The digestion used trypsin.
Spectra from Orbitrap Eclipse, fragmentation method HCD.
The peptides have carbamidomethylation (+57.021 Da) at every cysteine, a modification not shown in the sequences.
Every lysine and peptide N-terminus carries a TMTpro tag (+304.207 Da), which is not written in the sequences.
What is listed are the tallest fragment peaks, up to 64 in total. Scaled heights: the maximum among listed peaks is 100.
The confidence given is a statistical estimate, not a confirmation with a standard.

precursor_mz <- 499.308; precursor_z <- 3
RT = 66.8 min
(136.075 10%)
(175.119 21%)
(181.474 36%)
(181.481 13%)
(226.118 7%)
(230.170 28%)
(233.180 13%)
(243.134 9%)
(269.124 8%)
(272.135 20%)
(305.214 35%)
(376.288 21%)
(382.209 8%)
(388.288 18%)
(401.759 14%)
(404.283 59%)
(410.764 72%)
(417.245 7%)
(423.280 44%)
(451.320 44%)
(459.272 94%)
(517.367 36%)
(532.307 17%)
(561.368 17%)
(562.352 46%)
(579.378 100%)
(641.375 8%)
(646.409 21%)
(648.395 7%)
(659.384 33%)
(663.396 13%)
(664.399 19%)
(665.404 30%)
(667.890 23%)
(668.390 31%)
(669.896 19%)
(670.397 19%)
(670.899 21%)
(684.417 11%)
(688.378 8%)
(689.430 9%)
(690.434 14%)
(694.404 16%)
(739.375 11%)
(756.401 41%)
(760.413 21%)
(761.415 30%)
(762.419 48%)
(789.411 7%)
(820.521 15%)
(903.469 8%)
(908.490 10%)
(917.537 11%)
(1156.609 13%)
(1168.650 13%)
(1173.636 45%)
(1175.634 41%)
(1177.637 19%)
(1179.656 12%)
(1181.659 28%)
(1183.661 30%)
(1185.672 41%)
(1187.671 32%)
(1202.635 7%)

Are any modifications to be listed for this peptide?
Modifications to report: none.

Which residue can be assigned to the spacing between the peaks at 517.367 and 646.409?
A gap of 129.042 fits glutamate (E), residue mass 129.043.

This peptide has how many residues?
The peptide is 7 residues long.

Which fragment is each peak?
| m/z | ion |
|---|---|
| 579.378 | y2 |
| 459.272 | b5++ |
| 404.283 | b1 |
| 562.352 | y2-NH3 |
| 451.320 | y1 |
| 517.367 | b2 |
| 305.214 | cleaved tag |
| 376.288 | a1 |
| 646.409 | b3 |
| 561.368 | y2-H2O |
| 694.404 | y3 |
| 401.759 | b4++ |
| 917.537 | b5 |
| 417.245 | y4-NH3++ |

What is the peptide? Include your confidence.
VLERDQK
Assignment confidence: 99%

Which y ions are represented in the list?
y1, y2 and y3.

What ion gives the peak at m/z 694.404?
Peak m/z 694.404 -> y3: the last 3 residues (DQK), charge 1+.